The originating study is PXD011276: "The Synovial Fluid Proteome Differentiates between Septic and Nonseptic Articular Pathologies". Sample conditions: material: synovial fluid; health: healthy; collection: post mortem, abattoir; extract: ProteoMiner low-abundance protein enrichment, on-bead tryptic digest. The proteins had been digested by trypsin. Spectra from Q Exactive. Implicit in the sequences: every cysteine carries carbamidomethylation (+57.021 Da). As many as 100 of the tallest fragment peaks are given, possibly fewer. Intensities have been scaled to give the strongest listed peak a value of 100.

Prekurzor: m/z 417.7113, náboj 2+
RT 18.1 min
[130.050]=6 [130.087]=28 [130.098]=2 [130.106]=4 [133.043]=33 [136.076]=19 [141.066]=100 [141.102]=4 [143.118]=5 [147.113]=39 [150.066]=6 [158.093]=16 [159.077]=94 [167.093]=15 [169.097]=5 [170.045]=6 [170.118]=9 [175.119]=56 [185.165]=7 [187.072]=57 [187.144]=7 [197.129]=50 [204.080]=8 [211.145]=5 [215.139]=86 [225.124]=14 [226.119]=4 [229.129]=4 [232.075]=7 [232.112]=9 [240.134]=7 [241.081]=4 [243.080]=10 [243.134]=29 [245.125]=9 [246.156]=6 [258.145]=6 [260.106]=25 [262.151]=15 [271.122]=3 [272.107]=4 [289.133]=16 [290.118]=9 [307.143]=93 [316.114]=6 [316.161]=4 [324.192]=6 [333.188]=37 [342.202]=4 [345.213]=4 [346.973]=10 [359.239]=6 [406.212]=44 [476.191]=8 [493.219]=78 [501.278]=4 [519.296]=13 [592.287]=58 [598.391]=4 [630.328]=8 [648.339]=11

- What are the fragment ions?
    175.119 y1 +R
  262.151 y2 +S
  333.188 y3 +A
  493.219 y4 +C
  592.287 y5 +V
  243.134 b2 +EI
  342.202 b3 +V
  158.093 y1-NH3
  245.125 y2-NH3
  316.161 y3-NH3
  476.191 y4-NH3
  225.124 b2-H2O
  324.192 b3-H2O
  215.139 a2
  133.043 imm C(cam)

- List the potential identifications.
  1. EIVCASR 99%

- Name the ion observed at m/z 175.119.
  The peak at m/z 175.119 belongs to y1, i.e. the last residue (R), charge 1+.